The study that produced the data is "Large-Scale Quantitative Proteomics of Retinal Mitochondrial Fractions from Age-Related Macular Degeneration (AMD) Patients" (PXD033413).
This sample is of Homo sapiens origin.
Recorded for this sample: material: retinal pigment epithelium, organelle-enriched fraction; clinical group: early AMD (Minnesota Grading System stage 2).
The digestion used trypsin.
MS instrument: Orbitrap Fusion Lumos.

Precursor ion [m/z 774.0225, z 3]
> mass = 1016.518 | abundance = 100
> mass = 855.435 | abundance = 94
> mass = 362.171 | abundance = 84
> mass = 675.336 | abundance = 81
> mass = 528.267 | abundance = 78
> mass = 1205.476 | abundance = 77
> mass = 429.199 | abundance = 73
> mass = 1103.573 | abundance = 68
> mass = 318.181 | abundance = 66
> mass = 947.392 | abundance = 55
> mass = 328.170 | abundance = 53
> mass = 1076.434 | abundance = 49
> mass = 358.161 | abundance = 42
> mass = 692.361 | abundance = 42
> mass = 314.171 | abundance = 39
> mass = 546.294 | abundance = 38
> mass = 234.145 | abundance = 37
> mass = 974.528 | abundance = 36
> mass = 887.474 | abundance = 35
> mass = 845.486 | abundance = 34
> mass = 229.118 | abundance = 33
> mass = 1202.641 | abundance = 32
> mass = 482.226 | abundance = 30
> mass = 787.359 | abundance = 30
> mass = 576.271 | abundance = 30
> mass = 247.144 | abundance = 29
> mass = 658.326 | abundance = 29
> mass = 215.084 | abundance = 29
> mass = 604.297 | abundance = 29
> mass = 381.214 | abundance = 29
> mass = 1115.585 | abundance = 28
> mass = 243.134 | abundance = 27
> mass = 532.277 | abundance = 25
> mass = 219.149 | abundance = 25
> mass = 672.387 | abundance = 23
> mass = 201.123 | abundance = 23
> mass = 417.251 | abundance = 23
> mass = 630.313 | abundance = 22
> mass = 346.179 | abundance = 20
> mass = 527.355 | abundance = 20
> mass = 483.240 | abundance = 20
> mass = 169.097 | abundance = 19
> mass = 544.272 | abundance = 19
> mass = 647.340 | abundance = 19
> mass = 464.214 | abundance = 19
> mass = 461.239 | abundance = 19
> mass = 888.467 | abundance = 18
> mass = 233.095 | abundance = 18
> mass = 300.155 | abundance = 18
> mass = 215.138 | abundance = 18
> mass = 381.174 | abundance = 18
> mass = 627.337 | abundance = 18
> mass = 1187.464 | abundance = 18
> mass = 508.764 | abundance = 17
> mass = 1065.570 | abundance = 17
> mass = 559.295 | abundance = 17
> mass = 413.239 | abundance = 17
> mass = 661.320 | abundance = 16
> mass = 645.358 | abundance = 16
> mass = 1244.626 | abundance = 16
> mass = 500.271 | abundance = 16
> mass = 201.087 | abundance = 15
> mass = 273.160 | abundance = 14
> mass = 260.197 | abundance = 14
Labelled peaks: b8 1016.518; y9 1205.476; y7 947.392; y8 1076.434; internal EVE 358.161; y2 234.145; b7 887.474; y6 787.359; y5 658.326; y3 381.214; b9 1115.585; b5 672.387; y4 544.272; y9-H2O 1187.464; b8^2+ 508.764; b4 559.295; b10 1244.626
Proposed peptide: KPWFLTNEVEEC[Carbamidomethyl]ENYFSK - very strong, 99%
Monoisotopic mass: 2319.0518 Da
Matched intensity: 29%
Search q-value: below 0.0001
Species: Homo sapiens
Neutral mass: 2319.046 Da